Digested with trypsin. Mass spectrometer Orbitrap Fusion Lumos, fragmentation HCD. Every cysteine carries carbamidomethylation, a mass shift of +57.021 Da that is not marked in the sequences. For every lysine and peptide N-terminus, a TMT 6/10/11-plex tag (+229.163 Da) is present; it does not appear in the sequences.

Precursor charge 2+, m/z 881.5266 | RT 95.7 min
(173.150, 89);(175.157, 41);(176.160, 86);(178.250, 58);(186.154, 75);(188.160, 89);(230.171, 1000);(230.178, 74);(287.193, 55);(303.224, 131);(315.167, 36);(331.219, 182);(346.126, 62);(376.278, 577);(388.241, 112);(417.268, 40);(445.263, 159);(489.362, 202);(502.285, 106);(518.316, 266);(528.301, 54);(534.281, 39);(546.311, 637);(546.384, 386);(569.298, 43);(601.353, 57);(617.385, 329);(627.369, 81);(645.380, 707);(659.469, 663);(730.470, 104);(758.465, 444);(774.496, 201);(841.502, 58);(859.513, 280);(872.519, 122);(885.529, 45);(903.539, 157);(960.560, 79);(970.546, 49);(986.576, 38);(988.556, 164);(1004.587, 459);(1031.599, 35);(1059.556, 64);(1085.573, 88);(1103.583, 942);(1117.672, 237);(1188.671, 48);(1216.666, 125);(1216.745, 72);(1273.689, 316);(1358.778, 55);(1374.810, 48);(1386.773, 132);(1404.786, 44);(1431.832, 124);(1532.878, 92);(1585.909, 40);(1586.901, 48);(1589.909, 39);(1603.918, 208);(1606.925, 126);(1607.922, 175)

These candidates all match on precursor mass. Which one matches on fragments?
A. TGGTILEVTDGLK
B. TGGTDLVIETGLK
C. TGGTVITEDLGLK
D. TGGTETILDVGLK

It is C, TGGTVITEDLGLK.

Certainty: very high, 99%
Peak identities: 230.171 (tag ion); 1103.583 (b9); 645.380 (b5); 659.469 (y4); 546.311 (b4); 376.278 (y1); 1004.587 (y7); 758.465 (b6); 546.384 (y3); 617.385 (a5); 1273.689 (b11); 859.513 (b7); 518.316 (a4); 1117.672 (y8); 489.362 (y2); 774.496 (y5); 331.219 (b1); 988.556 (b8); 445.263 (b3); 903.539 (y6); 1386.773 (b12); 303.224 (a1); 1216.666 (b10); 1431.832 (y12); 872.519 (precursor-H2O++); 388.241 (b2); 730.470 (a6); 1085.573 (b9-H2O); 627.369 (b5-H2O); 960.560 (a8); 1216.745 (y9); 346.126 (int(TED)); 841.502 (b7-H2O); 1358.778 (a12); 528.301 (b4-H2O); 970.546 (b8-H2O); 1188.671 (a10); 1374.810 (y11); 885.529 (y6-H2O); 417.268 (a3); 986.576 (y7-H2O); 315.167 (int(GGTV))